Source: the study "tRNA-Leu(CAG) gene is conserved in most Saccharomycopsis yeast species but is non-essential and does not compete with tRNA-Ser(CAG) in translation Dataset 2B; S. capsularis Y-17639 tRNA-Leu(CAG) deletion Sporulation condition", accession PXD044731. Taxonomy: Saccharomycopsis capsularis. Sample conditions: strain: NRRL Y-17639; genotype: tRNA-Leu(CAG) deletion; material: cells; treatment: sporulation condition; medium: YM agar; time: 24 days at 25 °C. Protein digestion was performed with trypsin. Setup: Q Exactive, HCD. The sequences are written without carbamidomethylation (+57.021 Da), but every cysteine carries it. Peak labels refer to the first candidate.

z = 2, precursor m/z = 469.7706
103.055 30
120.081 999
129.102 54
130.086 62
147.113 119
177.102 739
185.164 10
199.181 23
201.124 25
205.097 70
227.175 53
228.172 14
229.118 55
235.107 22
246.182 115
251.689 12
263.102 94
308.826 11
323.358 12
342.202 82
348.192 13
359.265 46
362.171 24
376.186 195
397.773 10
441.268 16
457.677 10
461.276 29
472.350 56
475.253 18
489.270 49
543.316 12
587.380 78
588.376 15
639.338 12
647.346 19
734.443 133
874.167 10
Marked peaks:
y(1)	147.11
y(2)	246.18
y(3)	359.27
y(4)	472.35
y(5)	587.38
y(6)	734.44
y(7)++	441.27
b(2)	205.10
y(1)-H2O	129.10
y(1)-NH3	130.09
y(2)-H2O	228.17
a(2)	177.10
internal-LL-CO	199.18
internal-DL-CO	201.12
internal-LL	227.18
internal-DL	229.12
internal-FD-CO	235.11
internal-FD	263.10
internal-DLL	342.20
internal-FDL	376.19
internal-FDLL	489.27
imm(F)	120.08
Shortlist:
1. GFFDLLVK	confident
Modified residues: none | Molecular formula: C47H71N9O11 | Precursor mass error: -0.7 ppm | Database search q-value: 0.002 | Protein: FAD-binding FR-type domain-containing protein (DASC09_039320, A0AAV5QQ27) | Stretches of unproven order: none